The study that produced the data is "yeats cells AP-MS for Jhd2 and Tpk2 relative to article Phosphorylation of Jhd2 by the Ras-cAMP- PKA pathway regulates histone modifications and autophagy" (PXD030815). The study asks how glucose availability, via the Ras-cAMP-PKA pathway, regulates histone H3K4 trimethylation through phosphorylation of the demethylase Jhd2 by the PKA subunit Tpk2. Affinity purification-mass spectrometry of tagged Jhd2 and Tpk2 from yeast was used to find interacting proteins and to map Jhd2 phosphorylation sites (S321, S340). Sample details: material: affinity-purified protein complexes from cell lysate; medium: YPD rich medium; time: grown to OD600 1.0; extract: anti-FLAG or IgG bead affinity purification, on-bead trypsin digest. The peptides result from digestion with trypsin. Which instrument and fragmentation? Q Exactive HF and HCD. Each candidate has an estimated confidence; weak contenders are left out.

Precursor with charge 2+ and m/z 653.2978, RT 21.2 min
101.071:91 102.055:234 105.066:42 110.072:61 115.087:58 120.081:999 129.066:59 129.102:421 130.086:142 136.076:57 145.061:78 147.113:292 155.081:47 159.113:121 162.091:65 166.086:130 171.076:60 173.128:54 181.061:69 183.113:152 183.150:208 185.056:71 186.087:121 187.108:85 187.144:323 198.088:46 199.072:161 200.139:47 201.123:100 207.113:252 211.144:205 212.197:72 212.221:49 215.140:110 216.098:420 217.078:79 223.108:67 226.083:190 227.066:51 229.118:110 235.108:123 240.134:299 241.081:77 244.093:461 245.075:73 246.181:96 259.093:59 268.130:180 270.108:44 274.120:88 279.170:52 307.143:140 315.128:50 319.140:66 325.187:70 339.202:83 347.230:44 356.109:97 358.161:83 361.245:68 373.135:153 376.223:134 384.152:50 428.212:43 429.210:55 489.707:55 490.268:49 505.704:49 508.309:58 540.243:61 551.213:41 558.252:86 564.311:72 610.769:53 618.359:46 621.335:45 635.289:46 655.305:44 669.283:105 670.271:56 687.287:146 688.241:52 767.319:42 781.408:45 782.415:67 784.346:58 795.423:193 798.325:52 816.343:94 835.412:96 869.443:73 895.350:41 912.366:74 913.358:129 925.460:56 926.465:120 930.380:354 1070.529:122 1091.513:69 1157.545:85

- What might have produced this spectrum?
  NEEEDAKNPLF (fairly confident, 90%)

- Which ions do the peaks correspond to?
  120.081  immonium F
244.093  b2
216.098  a2
930.380  b8
102.055  immonium E
226.083  b2-H2O
373.135  b3
376.223  y3
166.086  y1
913.358  b8-NH3
356.109  b3-NH3
816.343  b7
912.366  b8-H2O
325.187  internal NPL
429.210  internal DAKN
279.170  y2
688.241  b6
798.325  b7-H2O
227.066  b2-NH3
505.704  b9-NH3²⁺
490.268  y4
618.359  y5